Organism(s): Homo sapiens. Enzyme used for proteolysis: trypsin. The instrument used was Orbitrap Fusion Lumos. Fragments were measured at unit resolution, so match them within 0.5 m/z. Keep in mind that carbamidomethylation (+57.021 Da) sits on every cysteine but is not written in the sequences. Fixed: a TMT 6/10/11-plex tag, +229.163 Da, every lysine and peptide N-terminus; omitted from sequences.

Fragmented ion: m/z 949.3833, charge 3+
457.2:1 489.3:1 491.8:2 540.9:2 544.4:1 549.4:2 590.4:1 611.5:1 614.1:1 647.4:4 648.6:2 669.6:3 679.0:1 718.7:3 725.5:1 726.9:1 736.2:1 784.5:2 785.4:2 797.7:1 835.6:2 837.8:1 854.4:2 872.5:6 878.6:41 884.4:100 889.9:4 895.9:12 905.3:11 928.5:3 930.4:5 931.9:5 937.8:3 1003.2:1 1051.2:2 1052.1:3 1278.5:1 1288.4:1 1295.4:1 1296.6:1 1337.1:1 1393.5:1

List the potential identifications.
- NGPLNES[+79.9663]QEDEEDS[+79.9663]EHGTSLNR, probability 98%

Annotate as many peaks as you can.
491.8 [y(9)-H3PO4++] | 549.4 [y(10)-H3PO4++] | 647.4 [y(6)] | 648.6 [y(6) iso1] | 784.5 [y(7)] | 785.4 [y(7) iso1] | 854.4 [b(6)] | 905.3 [y(15)-NH3++]

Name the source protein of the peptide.
Serine/threonine-protein kinase TAO3 (TAOK3, Q9H2K8), residues 318 to 339.